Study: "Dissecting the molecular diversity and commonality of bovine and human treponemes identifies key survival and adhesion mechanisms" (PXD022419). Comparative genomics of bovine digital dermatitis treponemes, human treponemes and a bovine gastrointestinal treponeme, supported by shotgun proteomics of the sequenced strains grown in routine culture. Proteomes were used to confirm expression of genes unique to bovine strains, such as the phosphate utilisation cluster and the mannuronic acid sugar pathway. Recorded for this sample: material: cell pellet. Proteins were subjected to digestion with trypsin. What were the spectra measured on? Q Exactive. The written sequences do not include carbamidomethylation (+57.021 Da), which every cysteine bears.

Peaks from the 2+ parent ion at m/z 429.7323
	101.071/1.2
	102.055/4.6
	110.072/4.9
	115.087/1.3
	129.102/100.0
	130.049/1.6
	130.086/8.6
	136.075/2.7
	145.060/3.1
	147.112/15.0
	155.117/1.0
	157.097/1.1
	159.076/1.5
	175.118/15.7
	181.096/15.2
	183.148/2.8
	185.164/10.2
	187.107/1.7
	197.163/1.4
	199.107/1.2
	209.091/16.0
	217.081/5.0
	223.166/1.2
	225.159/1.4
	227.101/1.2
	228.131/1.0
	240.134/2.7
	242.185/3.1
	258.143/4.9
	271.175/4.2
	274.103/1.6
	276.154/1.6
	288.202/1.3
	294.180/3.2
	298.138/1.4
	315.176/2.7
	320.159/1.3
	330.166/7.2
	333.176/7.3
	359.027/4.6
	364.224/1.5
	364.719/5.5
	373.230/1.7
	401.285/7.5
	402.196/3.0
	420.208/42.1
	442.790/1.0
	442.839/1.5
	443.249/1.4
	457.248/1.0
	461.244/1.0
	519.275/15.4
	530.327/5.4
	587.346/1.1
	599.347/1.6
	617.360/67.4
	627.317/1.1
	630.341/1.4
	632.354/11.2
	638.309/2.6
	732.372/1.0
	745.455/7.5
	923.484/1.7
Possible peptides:
  EPLVSGEK (99%)
PTMs: none | Elemental formula: C37H63N9O14 | Calculated mass: 857.4494 Da | Mass error: +0.7 ppm | Intensity explained: 52% | Backbone bonds with an ion: 6 of 7 | Residues the ladder does not order: E1-P2
What each peak is:
mz,ion
147.112,y1 +K
276.154,y2 +E
333.176,y3 +G
420.208,y4 +S
519.275,y5 +V
632.354,y6 +L
227.101,b2 +EP
129.102,y1-H2O
130.086,y1-NH3
258.143,y2-H2O
402.196,y4-H2O
209.091,b2-H2O
102.055,a1
199.107,a2
274.103,SGE internal